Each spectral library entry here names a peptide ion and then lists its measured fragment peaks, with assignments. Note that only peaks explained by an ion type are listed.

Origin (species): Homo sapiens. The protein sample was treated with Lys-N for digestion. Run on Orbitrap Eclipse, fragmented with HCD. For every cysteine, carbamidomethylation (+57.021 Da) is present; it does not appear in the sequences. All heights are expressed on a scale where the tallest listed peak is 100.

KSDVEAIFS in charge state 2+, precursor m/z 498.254
120.080 100 F immonium
215.103 1 DV internal
235.106 6 y2-H2O
253.117 20 y2
300.154 1 VEA internal
313.149 2 b3-H2O
331.162 2 b3
344.143 1 DVE internal
402.234 2 a4
415.180 3 DVEA internal
430.230 3 b4
431.176 1 SDVE internal
541.258 1 b5-H2O
559.268 7 b5
602.314 4 a6
612.295 3 b6-H2O
630.307 30 b6
715.396 11 a7
725.382 5 b7-H2O
743.391 32 b7
890.466 2 b8
Posterior probability: 0.99